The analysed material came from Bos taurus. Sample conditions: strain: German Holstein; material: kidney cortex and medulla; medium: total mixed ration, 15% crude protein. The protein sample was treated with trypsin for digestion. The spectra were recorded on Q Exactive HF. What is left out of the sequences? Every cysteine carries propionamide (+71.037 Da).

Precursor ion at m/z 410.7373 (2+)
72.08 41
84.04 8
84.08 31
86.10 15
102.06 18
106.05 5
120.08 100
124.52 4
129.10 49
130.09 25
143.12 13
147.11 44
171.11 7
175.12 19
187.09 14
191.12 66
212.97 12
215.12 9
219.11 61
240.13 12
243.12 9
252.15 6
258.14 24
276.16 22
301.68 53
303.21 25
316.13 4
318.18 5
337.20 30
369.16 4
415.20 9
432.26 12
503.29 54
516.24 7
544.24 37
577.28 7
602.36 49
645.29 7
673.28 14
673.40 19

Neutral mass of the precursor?
Subtract 1.00728 from the m/z and multiply the result by 2: 819.460 Da.

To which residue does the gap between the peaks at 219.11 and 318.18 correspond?
The separation is 99.07, consistent with valine (V) at residue mass 99.07.

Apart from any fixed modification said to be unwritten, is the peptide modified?
Negative.

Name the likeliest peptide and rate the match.
FAVAEKR (very strong, 99%)

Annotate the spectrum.
175.12: y1 | 303.21: y2 | 432.26: y3 | 503.29: y4 | 252.15: y4^2 | 602.36: y5 | 301.68: y5^2 | 673.40: y6 | 337.20: y6^2 | 219.11: b2 | 318.18: b3 | 191.12: a2 | 143.12: internal-AV-CO | 171.11: internal-AV | 240.13: internal-EK-H2O | 258.14: internal-EK | 72.08: V immonium | 84.04: E-H2O immonium | 84.08: K-NH3 immonium | 102.06: E immonium | 120.08: F immonium

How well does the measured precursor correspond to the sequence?
The error is -0.3 ppm, given a calculated m/z of 410.7374.